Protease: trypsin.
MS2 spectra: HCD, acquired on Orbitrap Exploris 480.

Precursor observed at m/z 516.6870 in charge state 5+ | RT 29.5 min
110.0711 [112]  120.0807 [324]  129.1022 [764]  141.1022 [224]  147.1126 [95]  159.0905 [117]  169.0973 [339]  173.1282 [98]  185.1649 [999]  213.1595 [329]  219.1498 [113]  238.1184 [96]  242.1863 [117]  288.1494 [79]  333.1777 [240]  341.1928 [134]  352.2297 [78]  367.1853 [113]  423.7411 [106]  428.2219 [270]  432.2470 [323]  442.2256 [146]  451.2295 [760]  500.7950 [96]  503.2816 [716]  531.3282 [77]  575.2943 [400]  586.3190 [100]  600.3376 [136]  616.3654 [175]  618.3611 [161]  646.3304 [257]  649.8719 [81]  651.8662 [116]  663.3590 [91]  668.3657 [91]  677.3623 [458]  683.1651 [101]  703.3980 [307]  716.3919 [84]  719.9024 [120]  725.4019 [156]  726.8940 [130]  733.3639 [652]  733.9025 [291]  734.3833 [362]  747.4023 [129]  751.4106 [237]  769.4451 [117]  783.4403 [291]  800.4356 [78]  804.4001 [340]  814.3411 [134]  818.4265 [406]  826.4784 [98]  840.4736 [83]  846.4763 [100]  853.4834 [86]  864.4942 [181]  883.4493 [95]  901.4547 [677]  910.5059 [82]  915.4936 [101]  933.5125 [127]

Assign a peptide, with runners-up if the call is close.
LVLKWEGPGLSKQEIPASAFSHGK
P(correct): 0.99

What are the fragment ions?
185.1649 -> a2+, 129.1022 -> y1-H2O+, 451.2295 -> y9++, 901.4547 -> y9+, 733.3639 -> y7+, 575.2943 -> y5+, 804.4001 -> y8+, 169.0973 -> internal PA, 213.1595 -> b2+, 120.0807 -> imm. F, 783.4403 -> b14++, 428.2219 -> y4+, 646.3304 -> y6+, 141.1022 -> internal PA-CO, 442.2256 -> y9-H2O++, 341.1928 -> y3+, 242.1863 -> internal LK, 159.0905 -> imm. W, 367.1853 -> y7++, 110.0711 -> imm. H, 826.4784 -> b7+, 147.1126 -> y1+, 883.4493 -> y9-H2O+, 288.1494 -> y5++, 800.4356 -> y15++
Likely also present: VFKGVSLDSLAVGEK, 3+, precursor 516.96. Ions: 333.1777 -> y3+, 432.2470 -> y4+, 503.2816 -> y5+, 531.3282 -> b5+, 616.3654 -> y6+, 618.3611 -> b6+, 703.3980 -> y7+, 818.4265 -> y8+, 846.4763 -> b8+